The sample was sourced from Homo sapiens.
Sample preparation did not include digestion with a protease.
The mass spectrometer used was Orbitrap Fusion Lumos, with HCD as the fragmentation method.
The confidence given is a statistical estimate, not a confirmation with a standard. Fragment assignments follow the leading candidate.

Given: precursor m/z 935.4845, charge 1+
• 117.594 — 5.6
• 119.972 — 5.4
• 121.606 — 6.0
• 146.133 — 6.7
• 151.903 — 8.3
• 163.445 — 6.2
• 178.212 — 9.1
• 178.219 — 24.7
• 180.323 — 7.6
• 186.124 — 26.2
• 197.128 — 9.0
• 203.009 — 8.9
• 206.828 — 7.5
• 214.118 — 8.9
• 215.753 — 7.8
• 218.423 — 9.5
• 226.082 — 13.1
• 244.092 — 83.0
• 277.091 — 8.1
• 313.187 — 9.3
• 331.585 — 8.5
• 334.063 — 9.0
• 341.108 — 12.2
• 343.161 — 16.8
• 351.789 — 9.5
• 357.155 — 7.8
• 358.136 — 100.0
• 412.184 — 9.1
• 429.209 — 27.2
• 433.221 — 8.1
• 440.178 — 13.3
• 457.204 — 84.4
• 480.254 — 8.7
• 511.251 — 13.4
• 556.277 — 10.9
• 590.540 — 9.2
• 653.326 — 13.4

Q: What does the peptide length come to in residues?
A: Number of residues: 8.

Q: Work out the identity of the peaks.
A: 186.124 int NV-CO, 214.118 int NV, 244.092 b(2), 313.187 int NVV, 343.161 int ENV, 358.136 b(3), 429.209 a(4), 440.178 b(4)-NH3, 457.204 b(4), 556.277 b(5)

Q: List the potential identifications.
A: NENVVTLF
Confidence: 0.98

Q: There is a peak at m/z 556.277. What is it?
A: That's b(5) at m/z 556.277, in other words the first 5 residues (NENVV), charge 1+.

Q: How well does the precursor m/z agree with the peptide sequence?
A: The calculated value is m/z 935.4833, and the resulting error is +1.3 ppm.

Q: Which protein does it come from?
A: Tetratricopeptide repeat protein 39B (TTC39B, Q5VTQ0), residues 488 to 495.

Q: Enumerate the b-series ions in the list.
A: b2, b3, b4 and b5.